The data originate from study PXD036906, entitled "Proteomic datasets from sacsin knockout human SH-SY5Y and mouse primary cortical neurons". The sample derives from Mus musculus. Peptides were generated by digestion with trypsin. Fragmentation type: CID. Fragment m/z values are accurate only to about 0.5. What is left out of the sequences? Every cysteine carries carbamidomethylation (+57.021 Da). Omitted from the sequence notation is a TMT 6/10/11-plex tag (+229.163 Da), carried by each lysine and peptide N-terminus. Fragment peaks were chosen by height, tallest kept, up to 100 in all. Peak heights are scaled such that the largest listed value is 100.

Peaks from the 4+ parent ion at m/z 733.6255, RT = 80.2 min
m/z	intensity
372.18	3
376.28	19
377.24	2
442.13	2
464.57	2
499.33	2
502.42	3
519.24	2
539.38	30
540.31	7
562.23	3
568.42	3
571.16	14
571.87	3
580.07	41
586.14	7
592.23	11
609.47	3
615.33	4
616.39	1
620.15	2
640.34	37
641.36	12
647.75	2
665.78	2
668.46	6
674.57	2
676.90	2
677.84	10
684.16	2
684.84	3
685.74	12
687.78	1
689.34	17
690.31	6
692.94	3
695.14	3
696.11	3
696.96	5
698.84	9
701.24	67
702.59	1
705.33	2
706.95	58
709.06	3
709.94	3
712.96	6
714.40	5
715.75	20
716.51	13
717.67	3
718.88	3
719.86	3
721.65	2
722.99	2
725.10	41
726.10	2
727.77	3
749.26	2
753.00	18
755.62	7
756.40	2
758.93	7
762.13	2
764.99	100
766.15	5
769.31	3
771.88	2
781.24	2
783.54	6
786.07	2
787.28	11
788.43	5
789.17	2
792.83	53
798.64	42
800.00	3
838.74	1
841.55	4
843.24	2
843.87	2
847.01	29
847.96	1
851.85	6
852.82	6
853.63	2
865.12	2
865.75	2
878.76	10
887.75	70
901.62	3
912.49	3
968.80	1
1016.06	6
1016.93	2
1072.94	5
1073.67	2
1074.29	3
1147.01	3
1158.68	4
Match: ADHSQTQGSLHLPTAPCNFTYK
Reliability: 99%
Could also be: none found
Mods: only the fixed ones | Molecular formula: C123[13C]8H201N33[15N]2O39S | Monoisotopic mass: 2930.4751 Da | Intensity explained: 44% | Cleavages seen: 7 of 21 | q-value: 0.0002 | Protein: Phosphatidylinositol-3-phosphate phosphatase MTMR7 (Mtmr7, Q9Z2C9) | Location: 477-498 | Taxon: Mus musculus | Precursor neutral mass: 2930.473 Da | Residues whose order the peaks leave open: A1-S9, L10-L12, P13-A15, P16-C17, F19-T20
Peaks accounted for: 376.28 (y1), 377.24 (y1 isotope), 539.38 (y2), 540.31 (y2 isotope), 571.16 (b9^2), 580.07 (y7^2), 640.34 (b4 or y3), 677.84 (b17^3), 715.75 (b18^3), 753.00 (b12^2), 764.99 (y18^3 or b19^3), 798.64 (b20^3), 878.76 (b15-18^2 or b15-17^2), 887.75 (b15^2), 901.62 (y5), 1016.06 (b17^2), 1158.68 (y7)